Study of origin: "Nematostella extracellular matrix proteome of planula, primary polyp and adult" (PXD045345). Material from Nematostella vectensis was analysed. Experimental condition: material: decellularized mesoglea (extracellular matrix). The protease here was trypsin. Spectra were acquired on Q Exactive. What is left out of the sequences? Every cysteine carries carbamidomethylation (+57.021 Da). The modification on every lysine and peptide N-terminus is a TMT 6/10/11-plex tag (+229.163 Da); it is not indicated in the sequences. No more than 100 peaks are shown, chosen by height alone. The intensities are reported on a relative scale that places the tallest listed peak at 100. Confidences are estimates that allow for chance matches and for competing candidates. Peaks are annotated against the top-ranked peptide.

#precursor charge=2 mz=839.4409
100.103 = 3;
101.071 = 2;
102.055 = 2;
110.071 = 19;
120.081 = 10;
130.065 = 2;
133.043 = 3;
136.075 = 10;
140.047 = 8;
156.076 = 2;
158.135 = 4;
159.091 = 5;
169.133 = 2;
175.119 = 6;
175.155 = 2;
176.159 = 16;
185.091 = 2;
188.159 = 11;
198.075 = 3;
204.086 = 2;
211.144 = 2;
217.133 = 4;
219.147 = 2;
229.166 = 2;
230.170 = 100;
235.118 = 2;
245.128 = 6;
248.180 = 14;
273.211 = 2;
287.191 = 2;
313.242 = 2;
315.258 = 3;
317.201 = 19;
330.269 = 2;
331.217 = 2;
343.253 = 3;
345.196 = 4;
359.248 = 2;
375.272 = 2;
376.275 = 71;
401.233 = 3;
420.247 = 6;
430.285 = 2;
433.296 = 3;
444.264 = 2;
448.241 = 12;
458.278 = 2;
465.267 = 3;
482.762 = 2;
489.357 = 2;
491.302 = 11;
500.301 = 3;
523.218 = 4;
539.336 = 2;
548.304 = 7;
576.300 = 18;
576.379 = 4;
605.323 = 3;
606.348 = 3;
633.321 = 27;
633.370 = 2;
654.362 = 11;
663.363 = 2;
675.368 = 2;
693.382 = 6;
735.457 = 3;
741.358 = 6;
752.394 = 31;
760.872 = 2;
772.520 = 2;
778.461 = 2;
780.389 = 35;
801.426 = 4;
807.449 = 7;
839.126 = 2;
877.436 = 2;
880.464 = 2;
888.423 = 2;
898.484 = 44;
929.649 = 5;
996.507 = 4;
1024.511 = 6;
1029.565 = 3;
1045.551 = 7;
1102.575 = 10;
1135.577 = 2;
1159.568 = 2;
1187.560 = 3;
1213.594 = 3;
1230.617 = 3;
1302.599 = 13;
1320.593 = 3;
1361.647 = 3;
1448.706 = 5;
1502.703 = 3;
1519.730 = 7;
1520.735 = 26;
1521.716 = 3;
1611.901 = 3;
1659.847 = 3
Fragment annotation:
ion	m/z
immonium Q	101.071
immonium F	120.081
immonium Y	136.075
FP-CO internal	217.133
cleaved tag	230.170
FP internal	245.128
b1	317.201
y1-NH3	359.248
y1	376.275
a2	420.247
b2	448.241
y2	491.302
PFYD internal	523.218
a3	548.304
b3	576.300
a4	605.323
b4	633.321
y3	654.362
a5	752.394
b5	780.389
y4	801.426
b6	877.436
y5	898.484
b7	1024.511
y6	1045.551
y7	1102.575
y8-NH3	1213.594
b9	1302.599
Candidate peptides: {"SMQGFPFYDK": "99%"}
Modifications: only the fixed ones; Theoretical neutral mass: 1676.8638 Da; Mass error: +2.0 ppm; Bond coverage: 9 of 9; Protein match: RRM domain-containing protein (NEMVEDRAFT_v1g85286, A7RKX3); Residues: 68-77; Organism: Nematostella vectensis